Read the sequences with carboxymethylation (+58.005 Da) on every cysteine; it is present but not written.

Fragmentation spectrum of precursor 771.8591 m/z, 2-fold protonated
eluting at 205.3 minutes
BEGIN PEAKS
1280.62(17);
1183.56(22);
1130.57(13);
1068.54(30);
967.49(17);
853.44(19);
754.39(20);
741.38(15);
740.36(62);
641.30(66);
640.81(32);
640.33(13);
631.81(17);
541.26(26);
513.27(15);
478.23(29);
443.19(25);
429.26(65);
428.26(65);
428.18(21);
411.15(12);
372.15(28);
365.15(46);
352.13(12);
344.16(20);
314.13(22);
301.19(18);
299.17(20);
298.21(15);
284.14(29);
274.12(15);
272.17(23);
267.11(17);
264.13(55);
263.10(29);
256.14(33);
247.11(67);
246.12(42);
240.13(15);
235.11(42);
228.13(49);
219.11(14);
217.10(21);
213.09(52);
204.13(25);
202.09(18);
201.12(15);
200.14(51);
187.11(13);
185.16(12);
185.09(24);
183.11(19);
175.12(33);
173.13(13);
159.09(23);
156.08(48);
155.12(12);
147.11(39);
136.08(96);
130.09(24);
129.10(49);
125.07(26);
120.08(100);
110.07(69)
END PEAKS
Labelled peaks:
ion	m/z
y1	147.11
y2	204.13
y3	365.15
y4	478.23
y5	641.30
y6	740.36
y7	853.44
y8	967.49
y9	1068.54
y10	1183.56
y11	1280.62
y11++	640.81
b2	263.10
y1-H2O	129.10
y1-NH3	130.09
y2-NH3	187.11
y11-H2O++	631.81
a2	235.11
internal PDT	314.13
internal PDTN	428.18
internal PDTNI	541.26
imm(F)	120.08
imm(Y)	136.08
ID: FDPDTNIVYLCGK
Posterior probability: 0.99
Formula: C69H103N15O23S; Calculated mass: 1541.7072 Da; Precursor mass error: -2.3 ppm; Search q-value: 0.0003; Measured neutral mass: 1541.704 Da; Peptide ends: one end was not made by the enzyme

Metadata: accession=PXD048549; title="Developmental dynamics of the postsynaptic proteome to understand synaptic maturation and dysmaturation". Species listed for the study: Callithrix jacchus and Mus musculus. The study tracks how the protein composition of the postsynaptic density changes during brain development in mice (2 to 12 weeks) and common marmosets (0 to 24 months) using label-free proteomics of purified postsynaptic density fractions. This dataset holds a single marmoset brain run, so it supports no within-dataset comparison. Recorded for this sample: health: normal; time: adult; extract: postsynaptic density fraction. Protein cleavage by trypsin. Spectra were acquired by HCD fragmentation; the instrument was Q Exactive HF-X.